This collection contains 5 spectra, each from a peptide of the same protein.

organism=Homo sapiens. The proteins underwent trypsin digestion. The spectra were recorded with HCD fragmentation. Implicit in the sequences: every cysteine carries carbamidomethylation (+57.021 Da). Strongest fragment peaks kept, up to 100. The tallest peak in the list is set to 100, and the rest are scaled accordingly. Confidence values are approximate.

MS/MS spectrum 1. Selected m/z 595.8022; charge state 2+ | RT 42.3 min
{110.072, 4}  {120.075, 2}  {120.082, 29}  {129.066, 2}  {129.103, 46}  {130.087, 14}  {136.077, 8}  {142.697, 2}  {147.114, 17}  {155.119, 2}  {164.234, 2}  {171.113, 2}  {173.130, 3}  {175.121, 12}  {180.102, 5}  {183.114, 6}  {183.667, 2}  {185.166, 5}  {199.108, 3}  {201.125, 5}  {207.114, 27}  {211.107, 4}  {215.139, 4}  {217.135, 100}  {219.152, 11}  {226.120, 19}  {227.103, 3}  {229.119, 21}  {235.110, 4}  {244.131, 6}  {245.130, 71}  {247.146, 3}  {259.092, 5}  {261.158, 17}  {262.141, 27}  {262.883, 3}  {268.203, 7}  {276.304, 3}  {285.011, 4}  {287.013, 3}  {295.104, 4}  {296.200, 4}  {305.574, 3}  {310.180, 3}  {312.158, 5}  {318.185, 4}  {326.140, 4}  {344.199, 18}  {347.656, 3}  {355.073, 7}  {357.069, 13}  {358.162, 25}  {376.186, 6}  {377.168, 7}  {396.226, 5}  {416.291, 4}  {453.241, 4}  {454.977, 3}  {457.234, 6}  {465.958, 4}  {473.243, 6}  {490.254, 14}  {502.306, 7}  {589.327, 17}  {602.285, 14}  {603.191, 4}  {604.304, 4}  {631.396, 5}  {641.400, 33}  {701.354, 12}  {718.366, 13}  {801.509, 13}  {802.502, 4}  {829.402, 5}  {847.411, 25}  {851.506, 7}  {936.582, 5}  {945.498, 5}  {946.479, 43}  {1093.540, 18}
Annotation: 147.11: y1 +K | 262.14: y2 +N(+0.98) | 377.17: y3 +D | 490.25: y4 +I | 589.33: y5 +V | 718.37: y6 +E | 847.41: y7 +E | 946.48: y8 +V | 1093.54: y9 +F | 245.13: b2 +PF | 344.20: b3 +V | 473.24: b4 +E | 602.29: b5 +E | 701.35: b6 +V | 129.10: y1-H2O | 130.09: y1-NH3 | 244.13: y2-H2O | 829.40: y7-H2O | 217.14: a2 | 201.13: int(VE-CO) | 211.11: int(VE-H2O) | 219.15: int(FV-CO) | 229.12: int(VE) | 247.15: int(FV) | 259.09: int(EE) | 358.16: int(VEE) | 376.19: int(FVE) | 457.23: int(VEEV) | 120.08: F immonium
Sequence: PFVEEVIDN(+0.98)K (0.99)

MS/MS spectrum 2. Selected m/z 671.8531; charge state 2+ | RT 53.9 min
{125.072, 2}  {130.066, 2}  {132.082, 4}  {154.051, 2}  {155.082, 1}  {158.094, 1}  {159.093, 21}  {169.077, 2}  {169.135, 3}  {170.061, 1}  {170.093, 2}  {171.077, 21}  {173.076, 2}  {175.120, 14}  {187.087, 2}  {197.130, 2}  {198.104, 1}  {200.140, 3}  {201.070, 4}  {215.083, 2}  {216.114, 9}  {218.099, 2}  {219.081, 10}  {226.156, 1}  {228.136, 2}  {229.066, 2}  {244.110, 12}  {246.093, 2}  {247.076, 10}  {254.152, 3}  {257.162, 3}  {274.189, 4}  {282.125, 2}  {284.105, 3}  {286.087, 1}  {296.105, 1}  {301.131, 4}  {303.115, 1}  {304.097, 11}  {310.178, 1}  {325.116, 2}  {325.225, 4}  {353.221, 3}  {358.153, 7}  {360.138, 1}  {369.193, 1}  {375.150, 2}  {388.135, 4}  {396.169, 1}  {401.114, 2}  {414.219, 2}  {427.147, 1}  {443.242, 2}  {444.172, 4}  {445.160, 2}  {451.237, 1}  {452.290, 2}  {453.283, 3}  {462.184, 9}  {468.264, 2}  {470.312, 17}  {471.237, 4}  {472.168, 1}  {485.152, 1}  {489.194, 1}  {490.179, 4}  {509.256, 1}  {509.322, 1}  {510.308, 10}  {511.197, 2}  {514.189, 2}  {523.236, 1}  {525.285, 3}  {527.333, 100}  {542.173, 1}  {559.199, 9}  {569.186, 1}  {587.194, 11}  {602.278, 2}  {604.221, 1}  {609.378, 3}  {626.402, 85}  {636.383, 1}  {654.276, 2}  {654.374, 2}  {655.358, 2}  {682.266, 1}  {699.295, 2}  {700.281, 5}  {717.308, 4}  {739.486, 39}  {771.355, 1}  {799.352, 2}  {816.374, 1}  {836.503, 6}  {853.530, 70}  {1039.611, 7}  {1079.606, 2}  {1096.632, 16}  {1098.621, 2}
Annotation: 175.12: y1 +R | 274.19: y2 +V | 470.31: y4 +PV | 527.33: y5 +G | 626.40: y6 +V | 739.49: y7 +L | 853.53: y8 +N | 1039.61: y9 +W | 1096.63: y10 +G | 247.08: b2 +N(+0.98)M | 304.10: b3 +G | 490.18: b4 +W | 604.22: b5 +N | 717.31: b6 +L | 816.37: b7 +V | 158.09: y1-NH3 | 257.16: y2-NH3 | 453.28: y4-NH3 | 510.31: y5-NH3 | 609.38: y6-NH3 | 836.50: y8-NH3 | 1079.61: y10-NH3 | 229.07: b2-H2O | 286.09: b3-H2O | 472.17: b4-H2O | 587.19: b5-NH3 | 699.30: b6-H2O | 700.28: b6-NH3 | 799.35: b7-NH3 | 219.08: a2 | 462.18: a4 | 155.08: int(GP) | 169.14: int(PV-CO) | 197.13: int(PV) | 200.14: int(NL-CO) | 216.11: int(GW-CO) | 228.14: int(NL) | 244.11: int(GW) | 254.15: int(VGP) | 301.13: int(WN) | 353.22: int(VGPV) | 358.15: int(GWN) | 375.15: int(MGW) | 414.22: int(WNL) | 471.24: int(GWNL) | 489.19: int(MGWN) | 159.09: W immonium
Sequence: N(+0.98)MGWNLVGPVVR (0.99)

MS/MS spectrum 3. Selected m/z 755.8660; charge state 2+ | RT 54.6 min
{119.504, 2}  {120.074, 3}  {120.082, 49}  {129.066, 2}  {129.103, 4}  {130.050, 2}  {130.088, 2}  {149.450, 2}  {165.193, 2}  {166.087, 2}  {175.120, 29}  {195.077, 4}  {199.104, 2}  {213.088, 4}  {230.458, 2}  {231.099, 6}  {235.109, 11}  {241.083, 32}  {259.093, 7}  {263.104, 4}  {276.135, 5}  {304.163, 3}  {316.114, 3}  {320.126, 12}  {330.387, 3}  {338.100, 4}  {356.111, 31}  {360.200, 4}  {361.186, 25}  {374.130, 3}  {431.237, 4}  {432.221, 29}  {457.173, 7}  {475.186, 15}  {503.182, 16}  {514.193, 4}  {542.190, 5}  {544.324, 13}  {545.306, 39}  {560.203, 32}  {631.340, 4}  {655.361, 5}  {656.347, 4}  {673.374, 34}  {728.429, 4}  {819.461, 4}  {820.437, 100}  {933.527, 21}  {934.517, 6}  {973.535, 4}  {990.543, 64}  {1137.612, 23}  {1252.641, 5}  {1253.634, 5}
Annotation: 175.12: y1 +R | 304.16: y2 +Q(+0.98) | 361.19: y3 +G | 432.22: y4 +A | 545.31: y5 +L | 673.37: y6 +Q | 820.44: y7 +F | 933.53: y8 +L | 990.54: y9 +G | 1137.61: y10 +F | 1252.64: y11 +D | 259.09: b2 +EE | 656.35: y6-NH3 | 241.08: b2-H2O | 356.11: b3-H2O | 503.18: b4-H2O | 560.20: b5-H2O | 231.10: a2 | 129.07: int(AG) | 235.11: int(DF-CO) | 263.10: int(DF) | 276.14: int(FQ) | 320.13: int(DFG) | 120.08: F immonium | 1253.63: y11 13C
Sequence: EEDFGLFQLAGQ(+0.98)R (0.99)

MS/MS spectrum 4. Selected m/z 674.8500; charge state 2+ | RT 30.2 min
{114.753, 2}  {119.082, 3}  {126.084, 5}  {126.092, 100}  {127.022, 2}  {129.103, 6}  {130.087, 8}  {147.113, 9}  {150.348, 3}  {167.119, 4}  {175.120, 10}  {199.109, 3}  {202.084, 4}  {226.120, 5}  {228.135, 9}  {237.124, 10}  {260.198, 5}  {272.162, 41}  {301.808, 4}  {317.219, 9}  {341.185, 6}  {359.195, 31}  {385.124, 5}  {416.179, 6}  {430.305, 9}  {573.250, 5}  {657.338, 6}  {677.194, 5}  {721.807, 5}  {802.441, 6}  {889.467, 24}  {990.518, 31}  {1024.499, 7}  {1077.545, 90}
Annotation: 147.11: y1 +K | 260.20: y2 +I | 317.22: y3 +G | 430.31: y4 +I | 802.44: y7 +EEN | 889.47: y8 +S | 990.52: y9 +T | 1077.55: y10 +S | 272.16: b2 +(+42.01)-TK | 359.20: b3 +S | 129.10: y1-H2O | 130.09: y1-NH3 | 341.19: b3-H2O | 228.14: int(NI)
Sequence: (+42.01)-TKSTSEENIGIK (0.90)

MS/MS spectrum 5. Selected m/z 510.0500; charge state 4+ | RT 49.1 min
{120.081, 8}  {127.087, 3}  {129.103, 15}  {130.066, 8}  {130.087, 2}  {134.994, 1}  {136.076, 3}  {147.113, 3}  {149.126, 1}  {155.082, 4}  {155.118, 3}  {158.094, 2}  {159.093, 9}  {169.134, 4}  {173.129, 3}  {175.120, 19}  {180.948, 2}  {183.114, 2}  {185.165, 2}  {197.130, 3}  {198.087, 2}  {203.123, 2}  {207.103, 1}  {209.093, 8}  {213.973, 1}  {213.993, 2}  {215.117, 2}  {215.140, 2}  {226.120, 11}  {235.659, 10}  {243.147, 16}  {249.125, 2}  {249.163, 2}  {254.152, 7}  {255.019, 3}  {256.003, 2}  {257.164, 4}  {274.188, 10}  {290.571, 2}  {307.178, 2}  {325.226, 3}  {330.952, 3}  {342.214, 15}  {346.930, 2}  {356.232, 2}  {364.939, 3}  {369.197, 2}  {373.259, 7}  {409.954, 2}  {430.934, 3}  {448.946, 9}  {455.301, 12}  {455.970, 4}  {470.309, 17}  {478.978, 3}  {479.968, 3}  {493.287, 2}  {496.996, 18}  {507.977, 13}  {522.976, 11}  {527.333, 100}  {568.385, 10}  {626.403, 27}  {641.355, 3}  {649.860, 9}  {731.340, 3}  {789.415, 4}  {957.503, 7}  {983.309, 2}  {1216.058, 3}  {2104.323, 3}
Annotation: 175.12: y1 +R | 274.19: y2 +V | 373.26: y3 +V | 470.31: y4 +P | 235.66: y4^2+ | 527.33: y5 +G | 626.40: y6 +V | 243.15: b2 +NK | 342.21: b3 +V | 455.30: b4 +I | 568.39: b5 +I | 649.86: b11^2+ | 158.09: y1-NH3 | 257.16: y2-NH3 | 356.23: y3-NH3 | 226.12: b2-NH3 | 127.09: int(GP-CO) | 155.08: int(GP) | 169.13: int(PV-CO) | 197.13: int(PV) | 254.15: int(VGP) | 159.09: W immonium
Sequence: NKVIIKNMGWNLVGPVVR (0.99)

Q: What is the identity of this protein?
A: Glomulin (GLMN, Q92990).

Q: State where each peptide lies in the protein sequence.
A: EEDFGLFQLAGQR (23-35), NKVIIKNMGWNLVGPVVR (54-71), NMGWNLVGPVVR (60-71), PFVEEVIDNK (186-195), TKSTSEENIGIK (583-594).

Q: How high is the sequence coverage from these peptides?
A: 53 of 594 residues covered (9%).